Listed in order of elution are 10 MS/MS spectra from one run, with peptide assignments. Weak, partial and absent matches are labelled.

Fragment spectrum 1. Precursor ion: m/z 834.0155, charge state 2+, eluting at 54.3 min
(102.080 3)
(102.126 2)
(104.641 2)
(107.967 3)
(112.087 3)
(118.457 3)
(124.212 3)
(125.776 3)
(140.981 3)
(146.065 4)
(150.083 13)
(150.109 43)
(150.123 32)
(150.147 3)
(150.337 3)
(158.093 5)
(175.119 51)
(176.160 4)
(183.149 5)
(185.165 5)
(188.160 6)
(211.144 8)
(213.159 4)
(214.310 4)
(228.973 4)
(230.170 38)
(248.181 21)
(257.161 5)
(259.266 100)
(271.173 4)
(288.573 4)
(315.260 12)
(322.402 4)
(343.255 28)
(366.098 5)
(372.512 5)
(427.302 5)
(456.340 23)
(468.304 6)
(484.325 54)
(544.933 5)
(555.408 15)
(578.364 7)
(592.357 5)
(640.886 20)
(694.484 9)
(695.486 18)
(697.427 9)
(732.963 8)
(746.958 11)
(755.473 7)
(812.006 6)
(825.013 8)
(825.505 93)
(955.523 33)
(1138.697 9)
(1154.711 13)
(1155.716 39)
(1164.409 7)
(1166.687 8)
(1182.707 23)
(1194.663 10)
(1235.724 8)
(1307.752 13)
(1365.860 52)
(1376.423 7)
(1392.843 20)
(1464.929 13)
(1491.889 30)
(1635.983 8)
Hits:
1. [TMT6plex]-ILVRPSGTEPLVR picked at isotope +1 (0.99)
Identified fragments: Imm-R-NH3 112.087, y1-NH3 158.093, y1 175.119, intact tag 230.170, y2-NH3 257.161, a1 315.260, b1 343.255, b2 456.340, y4 484.325, b3 555.408, b4-NH3 694.484, b4-NH3 iso1 695.486, y9 955.523, a9 1154.711, a9 iso1 1155.716, b9 1182.707, b11 1392.843

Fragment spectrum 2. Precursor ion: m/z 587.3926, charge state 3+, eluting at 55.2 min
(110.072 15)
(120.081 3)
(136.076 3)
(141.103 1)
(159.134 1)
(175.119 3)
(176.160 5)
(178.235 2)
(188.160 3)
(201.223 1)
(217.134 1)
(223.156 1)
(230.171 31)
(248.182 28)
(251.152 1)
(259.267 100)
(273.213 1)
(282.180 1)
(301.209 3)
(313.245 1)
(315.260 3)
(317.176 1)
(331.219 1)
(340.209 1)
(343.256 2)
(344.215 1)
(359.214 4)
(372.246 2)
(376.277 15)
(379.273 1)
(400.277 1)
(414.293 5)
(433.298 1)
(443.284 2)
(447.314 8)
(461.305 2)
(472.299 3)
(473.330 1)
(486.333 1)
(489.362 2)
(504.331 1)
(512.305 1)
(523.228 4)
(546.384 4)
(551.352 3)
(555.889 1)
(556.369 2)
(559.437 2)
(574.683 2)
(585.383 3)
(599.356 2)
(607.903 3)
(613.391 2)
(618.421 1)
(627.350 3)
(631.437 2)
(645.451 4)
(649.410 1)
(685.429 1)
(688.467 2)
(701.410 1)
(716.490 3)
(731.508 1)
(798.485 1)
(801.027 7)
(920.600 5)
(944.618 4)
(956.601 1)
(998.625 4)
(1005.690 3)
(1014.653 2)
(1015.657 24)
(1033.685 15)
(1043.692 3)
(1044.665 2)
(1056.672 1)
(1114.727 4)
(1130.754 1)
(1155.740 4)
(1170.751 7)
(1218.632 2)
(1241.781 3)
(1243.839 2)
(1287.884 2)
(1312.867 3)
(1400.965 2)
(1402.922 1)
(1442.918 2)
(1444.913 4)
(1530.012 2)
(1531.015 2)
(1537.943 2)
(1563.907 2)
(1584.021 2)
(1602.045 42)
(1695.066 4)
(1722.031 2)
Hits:
1. [TMT6plex]-EIITK[TMT6plex]AVVAK[TMT6plex] picked at isotope +1 (0.90)
Identified fragments: intact tag 230.171, a1 331.219, b1 359.214, y1 376.277, y2 447.314, b2 472.299, y3 546.384, b3 585.383, y4 645.451, y5 716.490, b5 1043.692, b6 1114.727, y8 1287.884, b8 1312.867, y9 1400.965

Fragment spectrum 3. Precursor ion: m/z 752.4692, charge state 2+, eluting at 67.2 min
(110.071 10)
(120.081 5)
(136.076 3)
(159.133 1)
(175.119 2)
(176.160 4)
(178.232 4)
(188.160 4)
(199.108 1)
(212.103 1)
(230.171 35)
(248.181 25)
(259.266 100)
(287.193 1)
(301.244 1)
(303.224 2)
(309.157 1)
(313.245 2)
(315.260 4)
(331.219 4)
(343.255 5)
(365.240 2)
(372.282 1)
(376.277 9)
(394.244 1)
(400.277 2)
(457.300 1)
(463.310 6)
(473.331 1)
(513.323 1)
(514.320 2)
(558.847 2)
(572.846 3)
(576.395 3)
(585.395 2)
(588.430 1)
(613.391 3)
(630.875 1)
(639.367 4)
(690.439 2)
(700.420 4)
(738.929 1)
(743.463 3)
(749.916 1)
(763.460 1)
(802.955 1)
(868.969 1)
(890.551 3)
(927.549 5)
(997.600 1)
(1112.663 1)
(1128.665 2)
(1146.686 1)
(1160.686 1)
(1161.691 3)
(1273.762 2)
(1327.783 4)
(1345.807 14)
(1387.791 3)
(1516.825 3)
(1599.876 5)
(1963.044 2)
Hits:
1. [TMT6plex]-LGGGVSLNLSK[TMT6plex] picked at isotope +1 (0.99)
Identified fragments: intact tag 230.171, a1 315.260, b1 343.255, a2 372.282, y1 376.277, b2 400.277, b3 457.300, y2 463.310, b4 514.320, y3 576.395, a5 585.395, b5 613.391, y4 690.439, b6 700.420, prec-NH3++ 743.463, y6 890.551, b8 927.549, y10 1160.686, y10 iso1 1161.691

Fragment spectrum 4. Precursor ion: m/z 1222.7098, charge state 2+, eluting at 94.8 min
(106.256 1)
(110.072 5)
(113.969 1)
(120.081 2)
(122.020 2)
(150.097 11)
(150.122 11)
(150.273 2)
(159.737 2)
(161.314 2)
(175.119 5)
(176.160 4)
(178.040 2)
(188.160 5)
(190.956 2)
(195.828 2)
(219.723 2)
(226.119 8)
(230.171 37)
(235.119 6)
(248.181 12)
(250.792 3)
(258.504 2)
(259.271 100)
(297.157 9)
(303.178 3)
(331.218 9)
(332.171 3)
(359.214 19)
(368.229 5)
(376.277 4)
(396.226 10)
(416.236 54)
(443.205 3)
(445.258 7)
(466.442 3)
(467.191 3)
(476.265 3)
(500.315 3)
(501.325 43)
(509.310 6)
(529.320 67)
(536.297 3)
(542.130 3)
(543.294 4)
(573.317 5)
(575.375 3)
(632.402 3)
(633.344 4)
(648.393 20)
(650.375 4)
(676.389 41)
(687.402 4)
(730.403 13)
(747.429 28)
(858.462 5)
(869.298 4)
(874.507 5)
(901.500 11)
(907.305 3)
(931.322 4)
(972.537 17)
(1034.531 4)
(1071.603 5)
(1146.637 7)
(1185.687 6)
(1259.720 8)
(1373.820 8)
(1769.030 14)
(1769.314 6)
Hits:
1. [TMT6plex]-EGIFPQAVIISAIQPPHIQR picked at isotope +1 (0.99)
Identified fragments: Imm-H 110.072, Imm-F 120.081, y1 175.119, internal PQ 226.119, intact tag 230.171, internal PH 235.119, internal PQA 297.157, y2 303.178, a1 331.218, internal PPH 332.171, b1 359.214, internal PQAV 396.226, b2 416.236, internal PPHI 445.258, internal PHIQ 476.265, a3 501.325, internal PQAVI 509.310, b3 529.320, y4-NH3 536.297, internal PPHIQ 573.317, y5-NH3 633.344, a4 648.393, y5 650.375, b4 676.389, y6-NH3 730.403, y6 747.429, y7-NH3 858.462, b6 901.500, b7 972.537, b8 1071.603, y10 1146.637, y11 1259.720

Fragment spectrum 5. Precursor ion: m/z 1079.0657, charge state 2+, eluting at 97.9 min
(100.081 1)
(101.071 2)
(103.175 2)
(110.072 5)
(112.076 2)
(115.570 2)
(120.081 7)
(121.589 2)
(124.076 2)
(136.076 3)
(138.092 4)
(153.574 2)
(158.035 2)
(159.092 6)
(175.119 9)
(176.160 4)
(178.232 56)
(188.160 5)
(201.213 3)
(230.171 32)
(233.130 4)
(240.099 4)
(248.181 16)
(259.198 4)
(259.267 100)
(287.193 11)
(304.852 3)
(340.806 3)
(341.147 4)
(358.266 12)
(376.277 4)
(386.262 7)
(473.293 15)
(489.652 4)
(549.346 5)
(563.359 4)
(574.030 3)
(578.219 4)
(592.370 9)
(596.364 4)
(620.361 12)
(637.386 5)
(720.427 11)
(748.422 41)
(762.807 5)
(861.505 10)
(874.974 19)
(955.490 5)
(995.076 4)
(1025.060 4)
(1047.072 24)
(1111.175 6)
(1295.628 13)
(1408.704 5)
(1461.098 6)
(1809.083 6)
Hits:
1. [TMT6plex]-GVSFQIPNEYGNFLWR picked at isotope +1 (0.99)
Identified fragments: Imm-Q 101.071, Imm-F 120.081, Imm-Y 136.076, Imm-W 159.092, y1 175.119, intact tag 230.171, a1 259.198, b1 287.193, internal PNE 341.147, a2 358.266, b2 386.262, b3 473.293, a4 592.370, b4 620.361, a5 720.427, b5 748.422, b6 861.505, y7 955.490, y10 1295.628, y11 1408.704

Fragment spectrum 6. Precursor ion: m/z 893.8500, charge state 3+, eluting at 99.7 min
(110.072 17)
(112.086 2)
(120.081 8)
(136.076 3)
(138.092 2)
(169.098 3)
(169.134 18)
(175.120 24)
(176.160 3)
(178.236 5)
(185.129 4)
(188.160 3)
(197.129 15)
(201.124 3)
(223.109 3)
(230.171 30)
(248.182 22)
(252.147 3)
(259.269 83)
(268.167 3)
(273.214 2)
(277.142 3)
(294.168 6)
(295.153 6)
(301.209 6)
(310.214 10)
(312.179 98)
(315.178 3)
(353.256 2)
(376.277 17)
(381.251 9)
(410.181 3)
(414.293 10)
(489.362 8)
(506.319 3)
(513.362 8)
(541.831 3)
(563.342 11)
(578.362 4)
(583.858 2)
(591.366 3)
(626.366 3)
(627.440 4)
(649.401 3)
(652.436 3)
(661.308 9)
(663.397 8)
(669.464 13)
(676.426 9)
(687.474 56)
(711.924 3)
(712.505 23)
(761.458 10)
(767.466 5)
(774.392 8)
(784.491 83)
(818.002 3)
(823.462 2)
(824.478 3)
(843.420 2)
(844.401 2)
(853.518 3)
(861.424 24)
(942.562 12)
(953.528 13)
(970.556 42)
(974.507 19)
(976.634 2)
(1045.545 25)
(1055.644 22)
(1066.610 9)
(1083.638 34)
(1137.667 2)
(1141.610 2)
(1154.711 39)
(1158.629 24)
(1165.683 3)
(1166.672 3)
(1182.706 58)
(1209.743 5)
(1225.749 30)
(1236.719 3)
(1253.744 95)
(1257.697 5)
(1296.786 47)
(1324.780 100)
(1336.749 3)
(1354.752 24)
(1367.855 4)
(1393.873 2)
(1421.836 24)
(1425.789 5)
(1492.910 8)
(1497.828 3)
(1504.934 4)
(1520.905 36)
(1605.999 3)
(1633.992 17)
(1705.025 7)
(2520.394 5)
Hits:
1. [TMT6plex]-AIVRDGEIVAAPVLALSLSFDHR picked at isotope +1 (0.99)
Identified fragments: Imm-H 110.072, Imm-R-NH3 112.086, Imm-F 120.081, internal AP 169.098, internal PV-CO 169.134, y1 175.120, internal LA 185.129, internal PV 197.129, internal LS 201.124, intact tag 230.171, internal APV 268.167, a1 273.214, y2-H2O 294.168, y2-NH3 295.153, b1 301.209, internal PVL 310.214, y2 312.179, internal APVL 381.251, y3-NH3 410.181, b2 414.293, b3 513.362, b4-NH3 652.436, y5 661.308, b4 669.464, b5-NH3 767.466, y6 774.392, b5 784.491, b6-NH3 824.478, y7-H2O 843.420, y7-NH3 844.401, y7 861.424, a7 942.562, b7-NH3 953.528, b7 970.556, y8 974.507, y9 1045.545, a8 1055.644, b8-NH3 1066.610, b8 1083.638, y10-NH3 1141.610, a9 1154.711, y10 1158.629, b9-NH3 1165.683, b9 1182.706, a10 1225.749, b10-NH3 1236.719, b10 1253.744, y11 1257.697, a11 1296.786, b11 1324.780, y12-H2O 1336.749, y12 1354.752, b12 1421.836, y13 1425.789, a13 1492.910, b13 1520.905, a14 1605.999, b14 1633.992, b15 1705.025

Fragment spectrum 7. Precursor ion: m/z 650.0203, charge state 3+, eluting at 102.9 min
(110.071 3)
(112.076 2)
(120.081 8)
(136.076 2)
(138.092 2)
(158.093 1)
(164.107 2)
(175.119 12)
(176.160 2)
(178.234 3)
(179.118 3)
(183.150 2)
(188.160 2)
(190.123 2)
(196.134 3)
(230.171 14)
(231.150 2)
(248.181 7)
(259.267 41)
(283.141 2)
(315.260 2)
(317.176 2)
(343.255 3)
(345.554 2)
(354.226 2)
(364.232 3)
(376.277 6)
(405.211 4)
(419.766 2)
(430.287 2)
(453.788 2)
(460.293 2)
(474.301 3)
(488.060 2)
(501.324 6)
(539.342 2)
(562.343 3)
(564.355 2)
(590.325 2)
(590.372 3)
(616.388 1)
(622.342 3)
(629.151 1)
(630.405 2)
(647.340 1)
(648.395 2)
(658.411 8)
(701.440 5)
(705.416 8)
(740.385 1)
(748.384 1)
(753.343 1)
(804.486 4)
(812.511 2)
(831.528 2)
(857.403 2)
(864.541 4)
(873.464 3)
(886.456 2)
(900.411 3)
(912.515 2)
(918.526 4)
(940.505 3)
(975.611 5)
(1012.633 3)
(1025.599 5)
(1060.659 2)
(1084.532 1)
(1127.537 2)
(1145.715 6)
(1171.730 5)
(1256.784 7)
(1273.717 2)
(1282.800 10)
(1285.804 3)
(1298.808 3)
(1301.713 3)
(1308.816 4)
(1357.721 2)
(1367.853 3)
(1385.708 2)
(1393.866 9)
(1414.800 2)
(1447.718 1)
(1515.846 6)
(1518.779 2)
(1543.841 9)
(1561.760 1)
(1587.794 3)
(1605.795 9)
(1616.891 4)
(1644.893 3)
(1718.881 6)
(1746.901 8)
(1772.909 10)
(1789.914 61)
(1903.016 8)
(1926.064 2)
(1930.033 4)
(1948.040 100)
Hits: not identified

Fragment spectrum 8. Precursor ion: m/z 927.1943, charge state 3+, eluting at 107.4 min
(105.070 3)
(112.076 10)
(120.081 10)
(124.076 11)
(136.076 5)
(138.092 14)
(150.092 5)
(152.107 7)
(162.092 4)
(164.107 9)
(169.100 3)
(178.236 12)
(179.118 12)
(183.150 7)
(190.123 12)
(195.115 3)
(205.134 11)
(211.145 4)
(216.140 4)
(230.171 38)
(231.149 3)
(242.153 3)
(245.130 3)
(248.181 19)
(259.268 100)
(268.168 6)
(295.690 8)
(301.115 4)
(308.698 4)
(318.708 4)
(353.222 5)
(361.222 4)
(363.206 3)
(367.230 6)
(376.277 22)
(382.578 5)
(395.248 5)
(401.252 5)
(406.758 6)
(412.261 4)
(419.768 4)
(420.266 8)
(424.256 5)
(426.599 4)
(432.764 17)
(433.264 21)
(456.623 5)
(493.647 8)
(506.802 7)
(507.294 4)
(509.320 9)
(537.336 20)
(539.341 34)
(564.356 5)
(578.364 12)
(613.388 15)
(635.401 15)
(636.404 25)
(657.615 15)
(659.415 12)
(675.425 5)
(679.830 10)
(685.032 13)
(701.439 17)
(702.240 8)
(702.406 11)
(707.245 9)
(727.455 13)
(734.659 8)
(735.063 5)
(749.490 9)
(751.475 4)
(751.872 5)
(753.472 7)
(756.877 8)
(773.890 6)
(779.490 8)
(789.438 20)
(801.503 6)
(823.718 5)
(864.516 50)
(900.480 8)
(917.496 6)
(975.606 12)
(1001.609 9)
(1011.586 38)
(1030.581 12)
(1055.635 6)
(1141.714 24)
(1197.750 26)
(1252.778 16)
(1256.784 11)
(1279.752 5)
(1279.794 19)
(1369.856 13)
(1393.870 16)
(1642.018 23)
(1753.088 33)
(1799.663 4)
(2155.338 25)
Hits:
1. [TMT6plex]-HGLVLDFPIGENILLQSYYK[TMT6plex] picked at isotope +2 (0.95)
Identified fragments: Imm-F 120.081, Imm-Y 136.076, intact tag 230.171, internal PIG 268.168, internal GEN 301.115, b4++ 318.708, b1 367.230, y1 376.277, b2 424.256, b6++ 432.764, b6++ iso1 433.264, b3 537.336, y2 539.341, b4 636.404, y3 702.406, b5 749.490, y4 789.438, b6 864.516, y5 917.496, b7 1011.586, y6 1030.581

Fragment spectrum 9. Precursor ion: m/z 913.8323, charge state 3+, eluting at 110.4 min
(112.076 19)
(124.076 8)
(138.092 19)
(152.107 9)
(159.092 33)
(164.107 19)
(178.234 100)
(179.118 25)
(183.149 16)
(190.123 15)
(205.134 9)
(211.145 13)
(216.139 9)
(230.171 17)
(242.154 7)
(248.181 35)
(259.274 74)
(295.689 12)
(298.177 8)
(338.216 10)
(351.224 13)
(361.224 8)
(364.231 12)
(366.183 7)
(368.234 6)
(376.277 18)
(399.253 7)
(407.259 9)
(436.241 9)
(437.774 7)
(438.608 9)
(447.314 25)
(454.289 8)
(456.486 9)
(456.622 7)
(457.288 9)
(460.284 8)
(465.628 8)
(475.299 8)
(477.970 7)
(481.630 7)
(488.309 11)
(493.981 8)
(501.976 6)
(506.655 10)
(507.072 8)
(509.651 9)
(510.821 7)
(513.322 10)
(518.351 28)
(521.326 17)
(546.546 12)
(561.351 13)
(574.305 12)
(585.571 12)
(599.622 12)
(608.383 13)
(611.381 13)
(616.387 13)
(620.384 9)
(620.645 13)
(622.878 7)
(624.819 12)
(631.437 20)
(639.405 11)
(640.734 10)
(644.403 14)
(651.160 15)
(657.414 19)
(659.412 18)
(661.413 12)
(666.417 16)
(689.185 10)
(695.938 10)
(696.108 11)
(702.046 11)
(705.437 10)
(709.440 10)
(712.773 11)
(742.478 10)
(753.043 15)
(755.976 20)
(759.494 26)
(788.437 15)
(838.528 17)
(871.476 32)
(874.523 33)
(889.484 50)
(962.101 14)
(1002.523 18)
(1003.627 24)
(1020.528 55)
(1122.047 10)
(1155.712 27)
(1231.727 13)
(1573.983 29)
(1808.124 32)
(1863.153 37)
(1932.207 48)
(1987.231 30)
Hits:
1. [TMT6plex]-EQSITTMWLTSPLFN[Deamidated]QLAAK[TMT6plex] picked at isotope +1 (0.90)
Identified fragments: Imm-W 159.092, intact tag 230.171, internal SPL 298.177, y1 376.277, y2 447.314, y3 518.351, b3 574.305, y4 631.437, y5 759.494, b5 788.437, b6-H2O 871.476, y6 874.523, b6 889.484, b7-H2O 1002.523, b7 1020.528, y9 1231.727

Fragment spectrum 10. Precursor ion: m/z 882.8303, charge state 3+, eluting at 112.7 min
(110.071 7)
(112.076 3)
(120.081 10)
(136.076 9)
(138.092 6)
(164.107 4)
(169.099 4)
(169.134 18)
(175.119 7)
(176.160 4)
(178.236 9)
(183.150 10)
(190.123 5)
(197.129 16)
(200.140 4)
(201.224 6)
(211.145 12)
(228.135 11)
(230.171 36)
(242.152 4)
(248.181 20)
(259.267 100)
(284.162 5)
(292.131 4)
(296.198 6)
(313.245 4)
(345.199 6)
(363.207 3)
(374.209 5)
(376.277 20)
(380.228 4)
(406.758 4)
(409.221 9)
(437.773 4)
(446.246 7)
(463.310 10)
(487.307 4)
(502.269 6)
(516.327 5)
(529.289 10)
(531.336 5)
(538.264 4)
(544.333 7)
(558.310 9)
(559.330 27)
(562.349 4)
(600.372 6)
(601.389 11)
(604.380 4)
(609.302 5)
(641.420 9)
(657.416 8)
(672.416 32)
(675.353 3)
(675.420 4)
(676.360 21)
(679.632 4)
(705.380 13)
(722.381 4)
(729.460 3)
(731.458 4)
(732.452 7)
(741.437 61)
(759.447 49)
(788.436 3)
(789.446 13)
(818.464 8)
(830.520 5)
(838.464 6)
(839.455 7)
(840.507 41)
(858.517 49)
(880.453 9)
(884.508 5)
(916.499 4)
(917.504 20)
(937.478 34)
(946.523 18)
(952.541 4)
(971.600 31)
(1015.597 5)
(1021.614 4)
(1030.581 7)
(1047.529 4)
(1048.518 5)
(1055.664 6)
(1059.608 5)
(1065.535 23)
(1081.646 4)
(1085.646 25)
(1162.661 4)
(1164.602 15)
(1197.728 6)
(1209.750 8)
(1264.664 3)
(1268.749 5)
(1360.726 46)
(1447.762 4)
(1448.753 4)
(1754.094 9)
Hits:
1. [TMT6plex]-DTLLSVLNLSPVVQGGTIAESFR picked at isotope +1 (0.99)
Identified fragments: Imm-F 120.081, internal PV-CO 169.134, y1 175.119, internal PV 197.129, internal LN-CO 200.140, internal LN 228.135, intact tag 230.171, internal SPV 284.162, internal PVV 296.198, b1 345.199, y3 409.221, b2 446.246, a3 531.336, y4 538.264, b3 559.330, y5 609.302, b4 672.416, y6 722.381, b5-H2O 741.437, b5 759.447, a6 830.520, b6-H2O 840.507, b6 858.517, y8 880.453, y9 937.478, b7 971.600, y10-H2O 1047.529, y10-NH3 1048.518, y10 1065.535, b8 1085.646, y11 1164.602, y13 1360.726, y14 1447.762

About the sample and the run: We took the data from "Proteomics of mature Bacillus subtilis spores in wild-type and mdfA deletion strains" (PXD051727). The sample was taken from Bacillus subtilis PY79. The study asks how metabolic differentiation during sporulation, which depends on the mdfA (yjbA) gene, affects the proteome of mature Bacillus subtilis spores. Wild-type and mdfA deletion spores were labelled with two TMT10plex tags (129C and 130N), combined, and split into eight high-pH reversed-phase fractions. Sample details: strain: PY79; material: mature spores; extract: high pH reversed-phase peptide fraction; fraction: 7. The digestion used trypsin. Instrument for these spectra: Orbitrap Fusion.